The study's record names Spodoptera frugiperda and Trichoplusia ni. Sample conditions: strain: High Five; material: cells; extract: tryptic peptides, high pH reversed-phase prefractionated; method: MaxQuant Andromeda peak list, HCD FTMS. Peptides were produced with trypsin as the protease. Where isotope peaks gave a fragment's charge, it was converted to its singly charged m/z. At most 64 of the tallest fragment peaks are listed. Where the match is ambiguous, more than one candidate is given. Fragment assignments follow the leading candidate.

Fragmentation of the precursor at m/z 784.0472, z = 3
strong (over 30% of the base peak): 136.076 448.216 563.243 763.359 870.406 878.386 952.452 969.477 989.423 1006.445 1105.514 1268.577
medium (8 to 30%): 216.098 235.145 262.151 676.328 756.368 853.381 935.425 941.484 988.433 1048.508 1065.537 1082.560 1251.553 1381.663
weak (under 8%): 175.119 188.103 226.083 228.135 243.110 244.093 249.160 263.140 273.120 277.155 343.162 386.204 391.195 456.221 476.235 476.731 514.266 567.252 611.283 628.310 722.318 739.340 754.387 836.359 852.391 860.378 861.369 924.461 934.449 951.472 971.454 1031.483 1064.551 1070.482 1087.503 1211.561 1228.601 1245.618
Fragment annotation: y(9) at 1006.45, y(8) at 878.39, y(7) at 763.36, y(11) at 1268.58, y(10) at 1105.51, y(4) at 448.22, b(9) at 969.48, immonium Y at 136.08, b(8) at 870.41, y(9)-NH3 at 989.42, y(5) at 563.24, b(9)-NH3 at 952.45, b(10) at 1082.56, b(10)-NH3 at 1065.54, y(9)-H2O at 988.43, y(12) at 1381.66, y(2) at 262.15, y(6) at 676.33, b(8)-NH3 at 853.38, b(2) at 216.10, int(YV-CO) at 235.15, b(7) at 756.37, y(11)-NH3 at 1251.55, a(9) at 941.48, b(7)-NH3 at 739.34, b(9)-H2O at 951.47, b(11) at 1245.62, b(3) at 273.12, int(LY) at 277.16, b(5) at 514.27, int(VQ) at 228.14, int(QD) at 244.09, int(NQNV) at 456.22, b(4) at 386.20, a(2) at 188.10, int(QN) at 243.11, y(10)-H2O at 1087.50, y(1) at 175.12, b(11)-NH3 at 1228.60, y(3) at 391.20, b(10)-H2O at 1064.55, int(LY-CO) at 249.16, y(8)-H2O at 860.38, int(VQD) at 343.16, int(YV) at 263.14, b(8)-H2O at 852.39, b(6) at 628.31, b(6)-NH3 at 611.28
Candidate: NTGLQNQNVLYVQDSLDGESR
ID confidence: firm
PTMs: none
Elemental formula: C97H156N30O38
Intensity explained: 93%
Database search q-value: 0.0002
From protein: Prolyl endopeptidase (LOC113496371, A0A7E5VSN9)
Residues: 149-169
Taxon: Trichoplusia ni
Observed mass: 2349.120 Da
Stretches of unproven order: N1-T2